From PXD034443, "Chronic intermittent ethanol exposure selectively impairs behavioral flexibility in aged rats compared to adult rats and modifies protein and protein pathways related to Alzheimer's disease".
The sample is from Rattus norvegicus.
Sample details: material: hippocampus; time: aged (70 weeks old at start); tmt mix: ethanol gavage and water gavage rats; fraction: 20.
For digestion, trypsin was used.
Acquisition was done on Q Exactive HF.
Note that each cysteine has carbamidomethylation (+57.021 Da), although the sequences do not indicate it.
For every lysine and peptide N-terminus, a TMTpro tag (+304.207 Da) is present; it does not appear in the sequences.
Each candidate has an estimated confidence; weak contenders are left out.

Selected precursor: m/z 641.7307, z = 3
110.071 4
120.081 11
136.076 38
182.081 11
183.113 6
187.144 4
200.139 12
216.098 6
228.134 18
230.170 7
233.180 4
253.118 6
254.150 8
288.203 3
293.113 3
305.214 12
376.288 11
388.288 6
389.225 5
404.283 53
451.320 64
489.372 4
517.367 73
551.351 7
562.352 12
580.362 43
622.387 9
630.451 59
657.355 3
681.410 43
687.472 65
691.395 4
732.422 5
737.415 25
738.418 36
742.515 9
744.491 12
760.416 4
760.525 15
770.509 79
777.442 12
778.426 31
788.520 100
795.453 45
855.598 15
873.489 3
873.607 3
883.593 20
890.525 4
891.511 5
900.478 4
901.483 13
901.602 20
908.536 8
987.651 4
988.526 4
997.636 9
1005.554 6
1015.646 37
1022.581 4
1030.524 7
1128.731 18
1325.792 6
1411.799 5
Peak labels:
451.320  y1 +K
580.362  y2 +E
681.410  y3 +T
795.453  y4 +N
908.536  y5 +L
1022.581  y6 +N
404.283  b1 +V
517.367  b2 +I
630.451  b3 +L
687.472  b4 +G
788.520  b5 +T
901.602  b6 +L
1015.646  b7 +N
1128.731  b8 +L
562.352  y2-18
777.442  y4-18
778.426  y4-17
389.225  y4-18^2
890.525  y5-18
891.511  y5-17
1005.554  y6-17
770.509  b5-18
883.593  b6-18
997.636  b7-18
376.288  a1
489.372  a2
760.525  a5
873.607  a6
987.651  a7
200.139  internal LN-28
216.098  internal NT
228.134  internal LN
305.214  tag ion
Likeliest peptide: VILGTLNLNTEK (confidence 99%)
PTMs: only the fixed ones
Calculated mass: 1922.1698 Da
Precursor error: +0.3 ppm
Explained intensity: 76%
Backbone bonds with an ion: 11 of 11
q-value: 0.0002